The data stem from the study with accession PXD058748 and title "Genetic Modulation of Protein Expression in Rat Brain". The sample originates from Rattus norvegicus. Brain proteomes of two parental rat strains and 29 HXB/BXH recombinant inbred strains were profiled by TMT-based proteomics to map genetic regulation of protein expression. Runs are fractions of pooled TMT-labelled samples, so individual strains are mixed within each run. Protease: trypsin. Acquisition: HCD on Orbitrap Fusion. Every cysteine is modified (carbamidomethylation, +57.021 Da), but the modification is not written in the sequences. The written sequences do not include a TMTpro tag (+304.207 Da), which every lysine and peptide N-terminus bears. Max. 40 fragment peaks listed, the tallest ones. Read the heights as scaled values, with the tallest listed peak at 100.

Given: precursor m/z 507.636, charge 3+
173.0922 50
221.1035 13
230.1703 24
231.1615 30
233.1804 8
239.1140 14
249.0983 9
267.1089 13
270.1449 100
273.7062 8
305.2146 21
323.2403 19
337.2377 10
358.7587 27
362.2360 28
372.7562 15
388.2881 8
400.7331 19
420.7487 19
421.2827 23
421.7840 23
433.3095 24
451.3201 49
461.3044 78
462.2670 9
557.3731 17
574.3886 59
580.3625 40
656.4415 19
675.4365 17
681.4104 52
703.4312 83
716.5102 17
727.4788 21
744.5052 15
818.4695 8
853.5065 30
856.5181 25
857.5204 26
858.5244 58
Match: GVLEHTEK
P(correct): 99%
PTMs: only the fixed ones
Chemical formula: C55[13C]14H115N13[15N]4O20
Theoretical neutral mass: 1519.8855 Da
Bonds covered: 7 of 7
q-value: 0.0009
Species: Rattus norvegicus
Observed mass: 1519.886 Da
Order taken from the database: none
Fragment matches: y1 451.3201; y2 580.3625; y3 681.4104; y4 818.4695; b1 362.2360; b2 461.3044; b3 574.3886; b4 703.4312; b5(2+) 420.7487; y4-H2O(2+) 400.7331; b6-H2O(2+) 462.2670; a2 433.3095; a4 675.4365; int HT-H2O 221.1035; int HT 239.1140; int EH-H2O 249.0983; int EH 267.1089; intact tag 305.2146